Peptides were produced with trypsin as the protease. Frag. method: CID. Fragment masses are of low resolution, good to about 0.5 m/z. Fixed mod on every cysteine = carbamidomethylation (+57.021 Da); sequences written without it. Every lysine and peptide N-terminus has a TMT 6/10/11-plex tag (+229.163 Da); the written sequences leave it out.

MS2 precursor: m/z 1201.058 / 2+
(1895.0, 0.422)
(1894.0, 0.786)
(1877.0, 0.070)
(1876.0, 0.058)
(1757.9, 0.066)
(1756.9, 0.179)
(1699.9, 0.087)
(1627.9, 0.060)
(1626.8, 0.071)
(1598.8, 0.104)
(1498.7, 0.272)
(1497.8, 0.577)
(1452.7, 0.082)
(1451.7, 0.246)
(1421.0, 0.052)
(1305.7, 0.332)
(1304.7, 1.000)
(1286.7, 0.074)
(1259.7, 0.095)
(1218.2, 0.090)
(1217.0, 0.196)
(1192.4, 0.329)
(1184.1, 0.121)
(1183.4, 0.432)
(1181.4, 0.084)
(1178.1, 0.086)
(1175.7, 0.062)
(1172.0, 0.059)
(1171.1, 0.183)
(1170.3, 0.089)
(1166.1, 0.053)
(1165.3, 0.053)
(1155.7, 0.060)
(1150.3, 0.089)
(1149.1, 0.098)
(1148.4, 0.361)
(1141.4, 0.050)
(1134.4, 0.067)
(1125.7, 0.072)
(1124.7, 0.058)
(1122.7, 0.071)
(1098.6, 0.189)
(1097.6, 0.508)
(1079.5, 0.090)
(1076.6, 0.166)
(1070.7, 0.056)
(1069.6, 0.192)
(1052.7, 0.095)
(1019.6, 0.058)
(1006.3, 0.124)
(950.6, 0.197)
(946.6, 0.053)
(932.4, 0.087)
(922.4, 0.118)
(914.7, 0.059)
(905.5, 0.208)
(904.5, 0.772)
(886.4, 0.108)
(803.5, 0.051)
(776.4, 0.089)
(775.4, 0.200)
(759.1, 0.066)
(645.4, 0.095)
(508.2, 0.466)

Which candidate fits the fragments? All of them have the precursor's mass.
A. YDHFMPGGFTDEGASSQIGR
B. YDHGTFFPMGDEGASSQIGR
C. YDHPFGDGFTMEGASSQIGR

The answer is YDHGTFFPMGDEGASSQIGR, option B.

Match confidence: 99%
Marked peaks:
775.4 → y8
904.5 → y9
1019.6 → y10
1076.6 → y11
1304.7 → y13
1451.7 → y14
1598.8 → y15
1699.9 → y16
1756.9 → y17
1894.0 → y18
508.2 → b2
645.4 → b3
803.5 → b5
950.6 → b6
1097.6 → b7
1497.8 → b11
1626.8 → b12
1286.7 → y13-18
1876.0 → y18-18
932.4 → b6-18
1079.5 → b7-18
922.4 → a6
1069.6 → a7
1192.4 → p-18^2+
776.4 → y8 isotope
905.5 → y9 isotope
1098.6 → b7 isotope
1305.7 → y13 isotope
1452.7 → y14 isotope
1498.7 → b11 isotope
1627.9 → b12 isotope
1757.9 → y17 isotope
1895.0 → y18 isotope